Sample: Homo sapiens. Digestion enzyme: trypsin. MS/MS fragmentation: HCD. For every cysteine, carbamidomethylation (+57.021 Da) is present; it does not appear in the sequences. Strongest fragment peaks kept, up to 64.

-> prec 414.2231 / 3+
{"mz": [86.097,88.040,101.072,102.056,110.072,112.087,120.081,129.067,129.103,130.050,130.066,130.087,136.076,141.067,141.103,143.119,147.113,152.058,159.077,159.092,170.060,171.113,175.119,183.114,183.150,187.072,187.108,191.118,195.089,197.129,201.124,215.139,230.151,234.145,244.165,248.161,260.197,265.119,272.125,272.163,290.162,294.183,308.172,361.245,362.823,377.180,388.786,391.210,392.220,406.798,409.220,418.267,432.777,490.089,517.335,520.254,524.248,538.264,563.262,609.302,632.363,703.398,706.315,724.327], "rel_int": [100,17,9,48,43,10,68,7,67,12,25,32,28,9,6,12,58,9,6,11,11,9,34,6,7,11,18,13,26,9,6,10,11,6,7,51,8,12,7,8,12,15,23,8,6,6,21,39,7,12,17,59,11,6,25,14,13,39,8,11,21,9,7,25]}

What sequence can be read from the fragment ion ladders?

Taking the precursor at m/z 414.2231 with its charge of 3+, we get a neutral mass of 1239.647 Da.

Reading the y ions from the C-terminus, with water plus a proton (19.018) as the start:
y1 147.113: +128.095 = K
y2 248.161: +101.048 = T
y3 361.245: +113.084 = L/I
y4 418.267: +57.022 = G
y5 517.335: +99.068 = V
y6 632.363: +115.028 = D
y7 703.398: +71.035 = A
Final y -> MH+: 537.26 = an unread stretch

b ladder from the N-terminus, baseline proton = 1.007:
b2 195.089: +194.082 = a gap consistent with G + H
b3 308.172: +113.083 = L/I
b4 409.220: +101.048 = T
b5 538.264: +129.044 = E
b6 609.302: +71.038 = A
b7 724.327: +115.025 = D

What the steps support is <gap 194.082>LTEADVGLTK; they leave the rest open. L = Leu or Ile.

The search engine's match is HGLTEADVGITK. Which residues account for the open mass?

- HG: calculated 194.080, observed 194.082
Total: 1239.646 Da calculated, 1239.647 Da from the precursor.

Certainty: 0.99
Annotation:
- y1, 147.113
- y2, 248.161
- y3, 361.245
- y4, 418.267
- y5, 517.335
- y6, 632.363
- y7, 703.398
- b2, 195.089
- b3, 308.172
- b4, 409.220
- b5, 538.264
- b6, 609.302
- b7, 724.327
- y1-H2O, 129.103
- y1-NH3, 130.087
- y2-H2O, 230.151
- y4-NH3(2+), 201.124
- b3-H2O, 290.162
- b4-H2O, 391.210
- b5-H2O, 520.254
- b7-H2O, 706.315
- internal GL-CO, 143.119
- internal AD-CO, 159.077
- internal GL, 171.113
- internal AD, 187.072
- internal LT-H2O, 197.129
- internal LT, 215.139
- internal DVG, 272.125
- internal GLT, 272.163
- L/I immonium, 86.097
- D immonium, 88.040
- E immonium, 102.056
- H immonium, 110.072